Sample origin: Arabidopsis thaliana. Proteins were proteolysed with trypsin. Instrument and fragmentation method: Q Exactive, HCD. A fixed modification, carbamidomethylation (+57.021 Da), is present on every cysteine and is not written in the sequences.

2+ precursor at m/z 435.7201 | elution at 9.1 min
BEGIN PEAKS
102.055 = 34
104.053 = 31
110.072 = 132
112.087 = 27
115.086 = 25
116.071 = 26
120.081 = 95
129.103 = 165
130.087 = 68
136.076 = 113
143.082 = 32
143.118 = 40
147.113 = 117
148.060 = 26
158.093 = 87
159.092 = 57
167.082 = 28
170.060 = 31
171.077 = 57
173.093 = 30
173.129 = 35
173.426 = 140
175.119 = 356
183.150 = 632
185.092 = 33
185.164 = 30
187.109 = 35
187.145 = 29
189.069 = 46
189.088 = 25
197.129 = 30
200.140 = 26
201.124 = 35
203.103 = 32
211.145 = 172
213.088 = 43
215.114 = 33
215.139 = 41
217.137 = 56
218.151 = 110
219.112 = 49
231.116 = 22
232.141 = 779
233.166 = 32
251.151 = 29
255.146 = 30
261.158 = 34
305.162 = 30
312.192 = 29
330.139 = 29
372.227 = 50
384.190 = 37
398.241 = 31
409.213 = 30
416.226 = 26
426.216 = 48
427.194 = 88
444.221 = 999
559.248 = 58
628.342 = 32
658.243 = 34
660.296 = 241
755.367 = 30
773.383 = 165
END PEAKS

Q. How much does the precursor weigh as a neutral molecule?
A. 869.426 Da, from (m/z − 1.00728) × 2.

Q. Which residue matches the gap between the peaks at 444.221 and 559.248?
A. A residue mass of 115.027, that of aspartate (D), matches the observed gap of 115.027.

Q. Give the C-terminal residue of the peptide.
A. R, that is, arginine.

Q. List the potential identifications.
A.
1) PLTDPDGR	firm, 99%

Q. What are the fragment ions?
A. {"y4": 444.22, "y2": 232.14, "a2": 183.15, "y1": 175.12, "y6": 660.30, "b2": 211.15, "y7": 773.38, "y4-NH3": 427.19, "y1-NH3": 158.09, "y5": 559.25, "int. DP": 213.09, "int. LT": 215.14, "int. DP-CO": 185.09, "y2-NH3": 215.11, "b4-H2O": 409.21, "y7-H2O": 755.37, "int. LT-H2O": 197.13, "y3-NH3": 330.14, "int. LT-CO": 187.15, "b3": 312.19, "imm(R-NH3)": 112.09}

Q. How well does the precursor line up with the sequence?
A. +1.6 ppm, based on a calculated m/z of 435.7194.

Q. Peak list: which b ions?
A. b2 and b3.

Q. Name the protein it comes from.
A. Beta-amylase 2, chloroplastic (BAM2, O65258), residues 485 to 492; it is shared, with other genes numbering 1.